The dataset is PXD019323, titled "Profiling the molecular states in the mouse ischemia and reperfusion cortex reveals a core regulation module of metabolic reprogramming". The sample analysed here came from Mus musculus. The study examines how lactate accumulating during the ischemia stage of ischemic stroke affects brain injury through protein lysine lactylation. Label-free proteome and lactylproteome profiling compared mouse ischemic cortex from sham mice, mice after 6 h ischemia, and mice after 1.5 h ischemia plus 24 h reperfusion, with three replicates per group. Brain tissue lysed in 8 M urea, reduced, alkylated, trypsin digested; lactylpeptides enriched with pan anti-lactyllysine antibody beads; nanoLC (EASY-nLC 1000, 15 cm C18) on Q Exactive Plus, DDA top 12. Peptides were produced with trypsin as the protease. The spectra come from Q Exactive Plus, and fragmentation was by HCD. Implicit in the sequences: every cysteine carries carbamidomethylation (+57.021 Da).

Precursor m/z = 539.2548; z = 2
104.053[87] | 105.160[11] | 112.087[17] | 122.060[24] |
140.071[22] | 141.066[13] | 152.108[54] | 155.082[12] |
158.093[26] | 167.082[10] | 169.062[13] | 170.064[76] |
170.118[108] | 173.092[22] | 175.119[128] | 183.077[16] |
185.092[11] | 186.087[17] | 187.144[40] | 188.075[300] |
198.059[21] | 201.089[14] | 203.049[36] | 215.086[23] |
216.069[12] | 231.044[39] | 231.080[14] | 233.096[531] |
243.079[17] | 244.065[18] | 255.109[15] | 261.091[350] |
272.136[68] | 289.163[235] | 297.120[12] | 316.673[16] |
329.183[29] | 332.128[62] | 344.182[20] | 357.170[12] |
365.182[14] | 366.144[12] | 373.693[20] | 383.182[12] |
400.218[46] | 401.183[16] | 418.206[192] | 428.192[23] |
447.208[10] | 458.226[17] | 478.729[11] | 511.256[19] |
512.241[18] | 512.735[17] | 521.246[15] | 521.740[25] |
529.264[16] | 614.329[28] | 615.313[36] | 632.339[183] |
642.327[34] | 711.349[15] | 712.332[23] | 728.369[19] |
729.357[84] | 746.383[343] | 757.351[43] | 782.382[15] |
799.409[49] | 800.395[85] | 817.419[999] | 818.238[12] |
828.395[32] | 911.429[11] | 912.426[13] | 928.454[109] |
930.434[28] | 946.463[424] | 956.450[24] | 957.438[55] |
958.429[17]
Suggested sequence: MEANK(+86.04)ENR - probable
Mods: hydroxyisobutyrylation on K5; Formula: C42H72N14O17S; Intensity explained: 76%; Cleavages seen: 7 of 7; Order not shown by the fragments: none
Fragment ions:
* 175.12 = y1
* 289.16 = y2
* 418.21 = y3
* 632.34 = y4
* 316.67 = y4++
* 746.38 = y5
* 373.69 = y5++
* 817.42 = y6
* 946.46 = y7
* 261.09 = b2
* 332.13 = b3
* 158.09 = y1-NH3
* 272.14 = y2-NH3
* 401.18 = y3-NH3
* 614.33 = y4-H2O
* 615.31 = y4-NH3
* 728.37 = y5-H2O
* 729.36 = y5-NH3
* 365.18 = y5-NH3++
* 799.41 = y6-H2O
* 800.40 = y6-NH3
* 928.45 = y7-H2O
* 243.08 = b2-H2O
* 233.10 = a2
* 173.09 = int EA-CO
* 183.08 = int EA-H2O
* 186.09 = int AN
* 201.09 = int EA
* 329.18 = int NK(+86.04)
* 344.18 = int K(+86.04)E
* 400.22 = int ANK(+86.04)
* 458.23 = int NK(+86.04)E
* 529.26 = int EANK(+86.04)
* 104.05 = M immonium
* 112.09 = R-NH3 immonium